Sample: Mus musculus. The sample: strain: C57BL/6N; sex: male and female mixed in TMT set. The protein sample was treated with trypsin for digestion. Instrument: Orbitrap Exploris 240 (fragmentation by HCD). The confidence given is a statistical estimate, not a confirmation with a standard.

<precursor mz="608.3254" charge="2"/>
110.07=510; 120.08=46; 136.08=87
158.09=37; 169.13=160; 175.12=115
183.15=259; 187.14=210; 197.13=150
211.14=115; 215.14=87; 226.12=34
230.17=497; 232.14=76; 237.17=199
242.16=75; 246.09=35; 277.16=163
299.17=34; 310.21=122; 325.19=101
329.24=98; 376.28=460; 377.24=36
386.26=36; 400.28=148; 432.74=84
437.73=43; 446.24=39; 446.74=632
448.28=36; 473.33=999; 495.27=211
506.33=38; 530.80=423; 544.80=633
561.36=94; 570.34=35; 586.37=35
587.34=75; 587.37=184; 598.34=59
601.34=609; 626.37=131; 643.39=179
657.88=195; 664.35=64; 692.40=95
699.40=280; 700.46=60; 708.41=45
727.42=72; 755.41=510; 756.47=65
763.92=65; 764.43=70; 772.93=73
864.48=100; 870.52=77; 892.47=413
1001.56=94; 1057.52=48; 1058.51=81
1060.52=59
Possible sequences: {"(tmt)-FALMYEGR": "very likely"}
Mods: a TMT 6/10/11-plex tag on the N-terminus | Elemental formula: C53[13C]4H87N12[15N]O14S | Monoisotopic mass: 1214.6321 Da | Precursor mass error: +3.4 ppm | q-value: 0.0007 | Residues whose order the peaks leave open: Y5-E6
Peak annotations: [(175.12, "y1"), (232.14, "y2"), (377.24, "b1"), (448.28, "b2"), (561.36, "b3"), (692.40, "b4"), (158.09, "y1-NH3"), (120.08, "Imm-F"), (136.08, "Imm-Y"), (230.17, "tag ion")]